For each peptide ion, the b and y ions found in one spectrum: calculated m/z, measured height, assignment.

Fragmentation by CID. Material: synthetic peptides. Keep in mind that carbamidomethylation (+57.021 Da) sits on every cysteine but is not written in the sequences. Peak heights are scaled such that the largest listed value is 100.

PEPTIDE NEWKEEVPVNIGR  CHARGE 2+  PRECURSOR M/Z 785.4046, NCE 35
232.140  1 [y2], 244.093  2 [b2], 328.198  1 [y6++], 345.224  2 [y3], 430.172  22 [b3], 442.253  1 [y8++],
458.214  1 [b7++], 459.267  5 [y4], 556.275  1 [b9++], 558.267  4 [b4], 558.336  4 [y5], 570.822  7 [y10++],
613.296  1 [b10++], 655.389  100 [y6], 663.862  35 [y11++], 687.310  12 [b5], 698.349  1 [b12++], 728.383  6 [y12++],
754.457  37 [y7], 816.352  10 [b6], 883.500  31 [y8], 915.421  33 [b7], 1012.473  70 [b8], 1012.542  70 [y9],
1111.542  3 [b9], 1140.637  23 [y10], 1225.585  1 [b10], 1326.716  4 [y11], 1338.669  4 [b11], 1395.690  1 [b12]

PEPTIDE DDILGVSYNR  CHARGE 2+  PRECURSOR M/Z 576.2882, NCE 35
175.119  1 [y1], 231.061  2 [b2], 289.162  5 [y2], 319.666  1 [y5++], 344.145  39 [b3], 348.177  1 [y6++],
404.719  2 [y7++], 452.225  22 [y3], 457.229  38 [b4], 461.261  9 [y8++], 514.251  13 [b5], 518.775  1 [y9++],
539.257  94 [y4], 613.319  59 [b6], 638.326  18 [y5], 695.347  100 [y6], 700.351  17 [b7], 808.431  45 [y7],
863.415  2 [b8], 921.515  2 [y8], 977.457  2 [b9], 1036.542  1 [y9]

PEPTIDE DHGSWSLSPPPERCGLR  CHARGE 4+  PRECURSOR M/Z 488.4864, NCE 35
173.116  1 [y3++], 175.119  2 [y1], 199.077  1 [b4++], 221.124  1 [y5+++], 253.093  2 [b2], 253.131  2 [y4++],
264.138  1 [y6+++], 288.203  1 [y2], 292.117  1 [b5++], 296.489  1 [y7+++], 310.115  1 [b3], 328.840  1 [y8+++],
331.182  1 [y5++], 335.633  2 [b6++], 345.224  1 [y3], 361.191  30 [y9+++], 390.201  34 [y10+++], 392.175  15 [b7++],
397.147  1 [b4], 427.896  8 [y11+++], 435.691  28 [b8++], 444.229  4 [y7++], 482.897  3 [b13+++], 484.217  1 [b9++],
492.756  7 [y8++], 505.255  1 [y4], 518.933  1 [y13+++], 532.743  1 [b10++], 536.240  1 [b14+++], 541.282  100 [y9++],
547.944  1 [y14+++], 555.248  1 [b15+++], 581.270  1 [b11++], 583.226  2 [b5], 584.798  58 [y10++], 612.637  1 [y16+++],
641.340  8 [y11++], 645.791  5 [b12++], 661.356  1 [y5], 670.258  7 [b6], 723.842  1 [b13++], 783.342  9 [b7],
790.399  1 [y6], 803.857  1 [b14++], 821.412  1 [y14++], 870.374  4 [b8], 887.452  1 [y7], 918.452  1 [y16++],
1064.480  1 [b10]

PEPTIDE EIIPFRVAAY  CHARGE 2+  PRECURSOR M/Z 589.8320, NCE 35
182.081  7 [y1], 243.134  21 [b2], 253.118  13 [y2], 290.166  1 [y5++], 324.155  1 [y3], 356.218  20 [b3],
363.700  1 [y6++], 412.227  74 [y7++], 423.224  1 [y4], 428.258  1 [b7++], 453.271  1 [b4], 463.777  1 [b8++],
468.769  17 [y8++], 499.295  12 [b9++], 525.311  1 [y9++], 579.325  3 [y5], 600.339  1 [b5], 726.393  2 [y6],
756.440  1 [b6], 823.446  100 [y7], 855.509  2 [b7], 926.546  9 [b8], 936.530  10 [y8], 997.583  8 [b9],
1049.614  1 [y9]

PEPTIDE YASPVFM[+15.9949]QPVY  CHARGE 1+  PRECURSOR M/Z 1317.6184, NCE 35
378.202  2 [y3], 419.193  1 [b4], 506.261  10 [y4], 518.261  3 [b5], 653.296  11 [y5], 665.329  6 [b6],
800.365  17 [y6], 812.365  16 [b7], 899.433  2 [y7], 940.423  100 [b8], 996.486  86 [y8], 1037.476  7 [b9],
1083.518  53 [y9], 1136.544  71 [b10], 1154.555  2 [y10]

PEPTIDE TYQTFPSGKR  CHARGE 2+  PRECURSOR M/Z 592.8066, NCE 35
175.119  2 [y1], 265.118  9 [b2], 272.664  2 [y5++], 303.214  1 [y2], 346.198  1 [y6++], 360.235  2 [y3],
393.177  7 [b3], 396.722  1 [y7++], 447.267  4 [y4], 460.751  35 [y8++], 494.225  10 [b4], 542.283  14 [y9++],
544.320  100 [y5], 641.293  7 [b5], 691.389  36 [y6], 738.346  1 [b6], 792.436  62 [y7], 825.378  1 [b7],
882.399  1 [b8], 920.495  34 [y8], 1010.494  1 [b9], 1083.558  1 [y9]

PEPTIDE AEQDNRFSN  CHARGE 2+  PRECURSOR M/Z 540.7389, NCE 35
201.087  23 [b2], 220.093  10 [y2], 262.135  1 [y4++], 319.156  1 [y5++], 329.146  14 [b3], 357.662  8 [b6++],
367.161  14 [y3], 431.196  35 [b7++], 440.699  83 [y7++], 444.173  7 [b4], 474.712  72 [b8++], 505.220  9 [y8++],
523.262  100 [y4], 558.215  8 [b5], 637.305  15 [y5], 714.317  23 [b6], 752.332  31 [y6], 861.385  32 [b7],
880.391  32 [y7], 948.417  25 [b8]

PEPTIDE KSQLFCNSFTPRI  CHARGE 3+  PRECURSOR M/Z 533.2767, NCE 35
172.600  1 [b3++], 193.132  2 [y3++], 216.134  2 [b2], 229.142  1 [b4++], 243.655  4 [y4++], 288.203  2 [y2],
302.676  2 [b5++], 317.190  6 [y5++], 344.193  5 [b3], 360.706  2 [y6++], 382.692  11 [b6++], 385.256  47 [y3],
417.727  3 [y7++], 439.713  7 [b7++], 457.277  17 [b4], 483.229  100 [b8++], 486.303  79 [y4], 497.742  12 [y8++],
556.763  31 [b9++], 571.277  9 [y9++], 604.345  21 [b5], 607.287  24 [b10++], 627.819  6 [y10++], 633.372  67 [y5],
655.814  1 [b11++], 691.848  1 [y11++], 720.404  8 [y6], 733.864  4 [b12++], 735.364  1 [y12++], 764.376  8 [b6],
834.447  5 [y7], 878.419  9 [b7], 965.451  7 [b8], 994.477  1 [y8], 1112.519  1 [b9], 1213.567  1 [b10],
1254.630  1 [y10]

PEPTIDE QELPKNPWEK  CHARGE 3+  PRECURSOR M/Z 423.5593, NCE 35
147.113  2 [y1], 258.108  4 [b2], 276.155  3 [y2], 280.147  18 [y4++], 298.674  2 [b5++], 337.169  16 [y5++],
371.193  2 [b3], 401.216  8 [y6++], 449.743  100 [y7++], 462.235  2 [y3], 468.245  1 [b4], 497.261  1 [b8++],
506.285  20 [y8++], 559.287  12 [y4], 561.783  5 [b9++], 570.806  5 [y9++], 596.340  4 [b5], 673.330  5 [y5],
710.383  1 [b6], 807.436  1 [b7], 898.478  1 [y7], 993.515  1 [b8]

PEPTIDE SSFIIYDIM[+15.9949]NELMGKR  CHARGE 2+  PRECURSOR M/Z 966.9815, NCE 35
303.214  1 [y2], 322.140  7 [b3], 360.235  9 [y3], 435.224  20 [b4], 491.276  14 [y4], 548.308  25 [b5],
554.286  12 [y9++], 604.360  16 [y5], 693.331  25 [y11++], 711.371  33 [b6], 733.403  17 [y6], 749.873  23 [y12++],
806.415  23 [y13++], 826.398  20 [b7], 847.445  28 [y7], 879.926  27 [b15++], 879.950  27 [y14++], 923.466  37 [y15++],
939.482  100 [b8], 994.481  27 [y8], 1086.518  14 [b9], 1107.565  36 [y9], 1200.561  6 [b10], 1222.592  42 [y10],
1329.603  5 [b11], 1385.655  51 [y11], 1442.687  3 [b12], 1498.739  20 [y12], 1573.728  3 [b13], 1611.823  4 [y13],
1630.749  3 [b14], 1758.844  13 [b15], 1758.892  13 [y14]

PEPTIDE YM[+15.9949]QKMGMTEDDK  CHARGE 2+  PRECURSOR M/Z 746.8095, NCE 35
262.140  22 [y2], 311.106  5 [b2], 377.167  5 [y3], 398.163  2 [y7++], 439.165  5 [b3], 494.208  2 [b8++],
506.209  3 [y4], 558.730  8 [b9++], 567.260  8 [b4], 607.257  11 [y5], 616.243  5 [b10++], 665.278  14 [y11++],
673.757  15 [b11++], 698.300  29 [b5], 738.297  100 [y6], 755.321  3 [b6], 795.319  29 [y7], 886.362  9 [b7],
926.359  30 [y8], 987.410  6 [b8], 1054.454  15 [y9], 1116.452  9 [b9], 1182.513  14 [y10], 1231.479  33 [b10],
1329.548  1 [y11], 1346.506  12 [b11]